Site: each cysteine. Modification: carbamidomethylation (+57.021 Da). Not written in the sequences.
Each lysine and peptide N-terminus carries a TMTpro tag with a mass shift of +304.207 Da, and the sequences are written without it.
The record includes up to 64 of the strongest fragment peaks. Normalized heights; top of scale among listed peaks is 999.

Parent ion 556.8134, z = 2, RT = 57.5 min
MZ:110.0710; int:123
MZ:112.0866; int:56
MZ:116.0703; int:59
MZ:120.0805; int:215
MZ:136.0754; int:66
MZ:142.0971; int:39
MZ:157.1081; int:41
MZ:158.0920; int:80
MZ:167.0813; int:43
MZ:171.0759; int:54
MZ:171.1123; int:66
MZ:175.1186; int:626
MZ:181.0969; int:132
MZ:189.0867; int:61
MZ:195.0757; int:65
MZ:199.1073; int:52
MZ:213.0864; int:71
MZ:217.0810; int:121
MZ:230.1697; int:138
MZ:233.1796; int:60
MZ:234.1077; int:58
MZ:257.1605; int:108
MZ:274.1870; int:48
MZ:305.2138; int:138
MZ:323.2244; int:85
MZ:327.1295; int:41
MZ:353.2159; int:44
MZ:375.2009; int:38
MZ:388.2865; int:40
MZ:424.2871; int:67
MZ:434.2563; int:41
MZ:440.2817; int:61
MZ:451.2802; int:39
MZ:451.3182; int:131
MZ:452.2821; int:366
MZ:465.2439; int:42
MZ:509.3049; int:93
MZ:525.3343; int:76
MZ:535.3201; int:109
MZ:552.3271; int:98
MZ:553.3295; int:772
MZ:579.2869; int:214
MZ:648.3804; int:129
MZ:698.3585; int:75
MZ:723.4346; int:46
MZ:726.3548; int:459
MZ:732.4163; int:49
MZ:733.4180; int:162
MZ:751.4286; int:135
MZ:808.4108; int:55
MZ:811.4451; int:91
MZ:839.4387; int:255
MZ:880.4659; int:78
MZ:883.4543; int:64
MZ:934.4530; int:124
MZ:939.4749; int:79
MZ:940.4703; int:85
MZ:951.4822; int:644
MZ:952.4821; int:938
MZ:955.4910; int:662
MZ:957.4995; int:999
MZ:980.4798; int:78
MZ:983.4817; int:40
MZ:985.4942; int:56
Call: CGGFLVR
Confidence: fairly confident, 95%
Theoretical neutral mass: 1111.6133 Da; Precursor mass error: -0.9 ppm; Explained intensity: 26%; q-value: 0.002; Source protein: Cathepsin G (CTSG, P08311); Residues: 49-55; Protein's organism: Homo sapiens; Stretches of unproven order: none
Annotation: 175.12 y1; 274.19 y2; 648.38 y6; 465.24 b1; 579.29 b3; 726.35 b4; 839.44 b5; 157.11 y1-H2O; 158.09 y1-NH3; 257.16 y2-NH3; 698.36 a4; 811.45 a5; 375.20 internal-GGFL; 112.09 R-NH3 immonium; 120.08 F immonium; 305.21 intact tag

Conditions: Species: Homo sapiens. The peptides come from proteins digested with trypsin. The fragmentation method was HCD, and the measurements were made on Orbitrap Exploris 480.